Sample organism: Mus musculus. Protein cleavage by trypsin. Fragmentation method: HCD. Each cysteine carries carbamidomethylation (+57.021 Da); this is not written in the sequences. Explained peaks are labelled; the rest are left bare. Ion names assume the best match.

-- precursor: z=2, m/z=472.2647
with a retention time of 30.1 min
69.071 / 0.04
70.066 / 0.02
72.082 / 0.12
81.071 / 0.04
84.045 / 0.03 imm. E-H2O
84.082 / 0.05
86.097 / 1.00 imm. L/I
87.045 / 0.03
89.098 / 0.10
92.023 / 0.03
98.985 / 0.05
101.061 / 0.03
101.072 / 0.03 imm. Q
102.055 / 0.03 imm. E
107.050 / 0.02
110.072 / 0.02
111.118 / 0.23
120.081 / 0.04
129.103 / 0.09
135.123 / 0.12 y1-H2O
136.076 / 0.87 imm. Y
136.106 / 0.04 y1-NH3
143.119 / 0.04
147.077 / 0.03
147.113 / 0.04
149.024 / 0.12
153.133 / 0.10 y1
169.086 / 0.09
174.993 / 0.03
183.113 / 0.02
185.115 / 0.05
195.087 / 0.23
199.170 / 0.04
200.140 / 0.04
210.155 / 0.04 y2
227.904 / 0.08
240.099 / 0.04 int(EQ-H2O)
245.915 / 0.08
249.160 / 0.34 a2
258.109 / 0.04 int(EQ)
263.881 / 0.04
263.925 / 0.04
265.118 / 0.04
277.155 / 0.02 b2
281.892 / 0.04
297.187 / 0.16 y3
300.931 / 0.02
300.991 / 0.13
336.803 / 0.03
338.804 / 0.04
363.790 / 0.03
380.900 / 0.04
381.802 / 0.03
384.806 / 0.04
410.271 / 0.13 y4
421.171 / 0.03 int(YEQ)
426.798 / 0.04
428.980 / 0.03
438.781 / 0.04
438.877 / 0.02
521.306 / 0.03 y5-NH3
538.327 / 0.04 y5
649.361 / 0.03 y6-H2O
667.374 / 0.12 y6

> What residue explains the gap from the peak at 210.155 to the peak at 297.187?
The gap comes to 87.032. The residue that fits is serine (S), residue mass 87.032.

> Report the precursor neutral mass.
Neutral mass: 942.515 Da; formula: (m/z − 1.00728) × 2.

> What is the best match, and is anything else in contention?
LYEQLSGK(+6.02) (confidence 99%)

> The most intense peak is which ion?
The peak at m/z 86.097 is imm. L/I: the immonium ion of leucine or isoleucine.

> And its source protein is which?
Phosphatidylethanolamine-binding protein 1 (Pebp1, P70296), residues 180 to 187.

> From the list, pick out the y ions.
y1, y2, y3, y4, y5 and y6.